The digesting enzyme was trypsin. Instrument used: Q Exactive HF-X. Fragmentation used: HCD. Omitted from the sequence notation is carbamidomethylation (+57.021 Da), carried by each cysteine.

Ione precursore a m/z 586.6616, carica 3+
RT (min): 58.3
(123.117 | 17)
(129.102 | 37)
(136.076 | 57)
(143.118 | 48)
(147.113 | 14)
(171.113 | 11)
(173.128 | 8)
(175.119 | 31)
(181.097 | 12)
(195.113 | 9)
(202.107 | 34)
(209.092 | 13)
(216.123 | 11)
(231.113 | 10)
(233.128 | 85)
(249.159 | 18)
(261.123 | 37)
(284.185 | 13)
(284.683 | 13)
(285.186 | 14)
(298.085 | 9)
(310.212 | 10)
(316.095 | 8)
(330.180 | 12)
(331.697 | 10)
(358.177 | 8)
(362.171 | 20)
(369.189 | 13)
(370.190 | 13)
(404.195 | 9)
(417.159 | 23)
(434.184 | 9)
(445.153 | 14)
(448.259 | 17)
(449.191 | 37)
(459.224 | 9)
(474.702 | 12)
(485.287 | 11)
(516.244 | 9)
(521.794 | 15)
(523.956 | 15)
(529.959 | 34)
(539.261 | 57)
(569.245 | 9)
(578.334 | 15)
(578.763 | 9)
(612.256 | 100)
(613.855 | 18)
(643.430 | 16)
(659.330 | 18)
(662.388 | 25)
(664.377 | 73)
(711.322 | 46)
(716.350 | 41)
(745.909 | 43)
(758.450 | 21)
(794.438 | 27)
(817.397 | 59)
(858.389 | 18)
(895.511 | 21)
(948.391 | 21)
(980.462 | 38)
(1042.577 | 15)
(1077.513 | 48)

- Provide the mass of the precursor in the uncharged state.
  The calculation (m/z − 1.00728) × 3 returns 1756.963 Da.

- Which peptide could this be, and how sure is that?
  GLPYTALFHDGKVIAR (confidence 99%)

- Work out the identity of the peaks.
  136.076: Imm-Y | 143.118: a2 | 171.113: b2 | 175.119: y1 | 362.171: int(PYT) | 448.259: y8²⁺ | 521.794: y9²⁺ | 529.959: y14³⁺ | 578.334: y10²⁺ | 613.855: y11²⁺ | 643.430: y6 | 664.377: y12²⁺ | 745.909: y13²⁺ | 758.450: y7 | 794.438: y14²⁺ | 895.511: y8 | 1042.577: y9